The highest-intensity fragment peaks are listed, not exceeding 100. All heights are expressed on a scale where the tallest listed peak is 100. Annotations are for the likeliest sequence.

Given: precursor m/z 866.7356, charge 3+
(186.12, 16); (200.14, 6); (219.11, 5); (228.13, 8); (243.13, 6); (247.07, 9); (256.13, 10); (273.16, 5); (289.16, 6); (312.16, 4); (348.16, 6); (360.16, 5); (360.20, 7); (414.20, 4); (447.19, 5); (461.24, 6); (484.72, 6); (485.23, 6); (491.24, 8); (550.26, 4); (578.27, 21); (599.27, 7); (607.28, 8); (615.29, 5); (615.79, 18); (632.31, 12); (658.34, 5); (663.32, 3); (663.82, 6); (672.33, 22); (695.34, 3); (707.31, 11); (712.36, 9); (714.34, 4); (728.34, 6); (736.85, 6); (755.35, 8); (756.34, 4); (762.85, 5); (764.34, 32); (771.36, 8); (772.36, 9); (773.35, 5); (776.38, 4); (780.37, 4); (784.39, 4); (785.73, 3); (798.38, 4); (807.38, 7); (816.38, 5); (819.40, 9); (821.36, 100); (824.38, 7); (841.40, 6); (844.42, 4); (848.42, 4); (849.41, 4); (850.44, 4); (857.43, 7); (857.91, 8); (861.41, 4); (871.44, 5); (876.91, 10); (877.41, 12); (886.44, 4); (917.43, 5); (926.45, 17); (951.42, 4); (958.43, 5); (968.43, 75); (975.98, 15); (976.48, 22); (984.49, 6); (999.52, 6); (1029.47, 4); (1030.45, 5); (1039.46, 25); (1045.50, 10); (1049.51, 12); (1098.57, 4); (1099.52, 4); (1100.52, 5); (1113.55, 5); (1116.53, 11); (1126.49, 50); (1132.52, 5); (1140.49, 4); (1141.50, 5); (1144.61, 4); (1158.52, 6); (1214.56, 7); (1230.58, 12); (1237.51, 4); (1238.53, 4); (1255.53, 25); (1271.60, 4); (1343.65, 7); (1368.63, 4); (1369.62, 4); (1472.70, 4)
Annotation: int NL-CO at 200.14 | int AF at 219.11 | int NL at 228.13 | int LE at 243.13 | b2+ at 247.07 | int SK(+57.02) at 273.16 | y2+ at 289.16 | b3+ at 360.16 | y3+ at 360.20 | int PSTQ at 414.20 | b4+ at 447.19 | y9++ at 484.72 | y4+ at 491.24 | b10-NH3++ at 550.26 | y5+ at 578.27 | int PSTQAN at 599.27 | b11-NH3++ at 607.28 | b5-NH3+ at 615.29 | b11++ at 615.79 | b5+ at 632.31 | b12-H2O++ at 663.32 | b12-NH3++ at 663.82 | b12++ at 672.33 | y6+ at 707.31 | b13-NH3++ at 728.34 | b13++ at 736.85 | y7+ at 764.34 | b14-H2O++ at 771.36 | b14++ at 780.37 | b7-H2O+ at 798.38 | b15-NH3++ at 807.38 | y8+ at 821.36 | b8+ at 917.43 | y9+ at 968.43 | y10+ at 1039.46 | b9+ at 1045.50 | b10+ at 1116.53 | y11+ at 1126.49 | b11+ at 1230.58 | y12+ at 1255.53 | b12+ at 1343.65 | y13+ at 1368.63 | b13+ at 1472.70
Best match: MDLSK(+57.02)PSTQANLESAFGGESMANR
ID confidence: highly likely, 90%
Next best: n/a
Modified residues: carbamidomethylation on K5 | Chemical formula: C106H172N32O40S2 | Precursor mass error: -0.0 ppm | Share of listed intensity explained: 62% | Precursor neutral mass: 2597.185 Da | Residues whose order the peaks leave open: M1-D2, P6-T8, N23-R24

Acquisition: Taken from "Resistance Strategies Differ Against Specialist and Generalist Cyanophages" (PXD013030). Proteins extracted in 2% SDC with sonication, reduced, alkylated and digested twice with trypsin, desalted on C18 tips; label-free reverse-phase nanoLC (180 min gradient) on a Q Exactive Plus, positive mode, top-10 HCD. Conditions of this sample: organism: Synechococcus; treatment: cyanophage infection. The peptides come from proteins digested with trypsin. Tandem mass spectra were obtained by HCD.